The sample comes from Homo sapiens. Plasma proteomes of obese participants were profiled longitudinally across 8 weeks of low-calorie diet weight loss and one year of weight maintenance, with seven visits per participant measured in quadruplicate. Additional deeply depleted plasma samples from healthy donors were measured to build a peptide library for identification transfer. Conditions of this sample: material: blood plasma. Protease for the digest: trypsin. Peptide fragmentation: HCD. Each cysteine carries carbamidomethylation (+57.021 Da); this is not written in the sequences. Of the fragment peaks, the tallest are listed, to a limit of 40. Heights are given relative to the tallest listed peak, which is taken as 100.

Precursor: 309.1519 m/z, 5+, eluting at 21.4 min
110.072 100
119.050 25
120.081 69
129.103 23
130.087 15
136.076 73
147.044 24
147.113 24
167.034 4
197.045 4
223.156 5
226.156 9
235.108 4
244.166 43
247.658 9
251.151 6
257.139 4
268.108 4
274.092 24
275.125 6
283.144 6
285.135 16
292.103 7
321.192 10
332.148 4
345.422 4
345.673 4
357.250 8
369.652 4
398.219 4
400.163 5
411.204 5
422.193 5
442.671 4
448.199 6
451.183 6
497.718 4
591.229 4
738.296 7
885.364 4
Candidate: YFHHNSDFHIPK - 99%
Mods: none
Molecular formula: C73H96N20O18
Calculated mass: 1540.7211 Da
Precursor mass error: +1.3 ppm
Species: Homo sapiens
Neutral mass: 1540.723 Da
Residues whose order the peaks leave open: Y1-F2, H4-D7
Assigned peaks:
110.072 imm H
120.081 imm F
129.103 y1-H2O
130.087 y1-NH3
136.076 imm Y
147.113 y1
223.156 internal-HI-CO
226.156 y2-H2O
244.166 y2
247.658 y4^2+
251.151 internal-HI
257.139 internal-FH-CO
275.125 internal-HH
283.144 a2
285.135 internal-FH
321.192 y5^2+
357.250 y3
398.219 internal-FHI
400.163 internal-DFH
411.204 y10^3+
422.193 internal-FHH
442.671 b7-NH3^2+
448.199 b3
451.183 b7^2+